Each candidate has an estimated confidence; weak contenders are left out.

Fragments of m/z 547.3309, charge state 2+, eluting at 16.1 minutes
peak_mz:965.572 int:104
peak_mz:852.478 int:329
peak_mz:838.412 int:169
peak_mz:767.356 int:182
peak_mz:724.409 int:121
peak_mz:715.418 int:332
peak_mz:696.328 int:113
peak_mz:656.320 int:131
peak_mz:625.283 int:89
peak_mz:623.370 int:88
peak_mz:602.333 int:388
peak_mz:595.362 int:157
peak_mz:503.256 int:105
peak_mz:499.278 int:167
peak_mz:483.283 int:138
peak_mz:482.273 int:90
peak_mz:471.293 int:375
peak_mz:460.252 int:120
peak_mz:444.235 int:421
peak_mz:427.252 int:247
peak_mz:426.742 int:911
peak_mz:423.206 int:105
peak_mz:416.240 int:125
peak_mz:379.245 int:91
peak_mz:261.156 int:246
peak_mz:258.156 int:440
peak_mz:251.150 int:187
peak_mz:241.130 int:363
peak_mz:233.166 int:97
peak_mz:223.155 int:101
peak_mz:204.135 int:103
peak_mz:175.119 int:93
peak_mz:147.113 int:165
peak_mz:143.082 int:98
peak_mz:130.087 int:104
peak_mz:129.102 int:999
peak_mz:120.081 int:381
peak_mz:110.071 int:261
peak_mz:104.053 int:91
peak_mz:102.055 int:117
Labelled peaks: {"147.113": "y1", "204.135": "y2", "261.156": "y3", "471.293": "y5", "602.333": "y6", "715.418": "y7", "852.478": "y8", "426.742": "y8^2", "483.283": "y9^2", "379.245": "b3", "623.370": "b5", "129.102": "y1-H2O", "130.087": "y1-NH3", "223.155": "int. IH-CO", "251.150": "int. IH", "104.053": "immonium M", "110.071": "immonium H"}
Leading candidate: KIHIMPIGGK
Estimated confidence: secure, 99%
Other candidates: -
Chemical formula: C50H88N14O11S | Calculated mass: 1092.6478 Da | Precursor mass error: -0.5 ppm | Explained intensity: 55% | Precursor neutral mass: 1092.647 Da | Residues whose order the peaks leave open: P6-I7

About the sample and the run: Species of origin: Akkermansia muciniphila ATCC BAA-835. Conditions of this sample: strain: MucT (ATCC BAA-835); material: cells; medium: basal medium; treatment: vehicle control; time: 12 h. The digest was prepared with trypsin. Fragmentation by HCD; spectra measured on Orbitrap Exploris 480.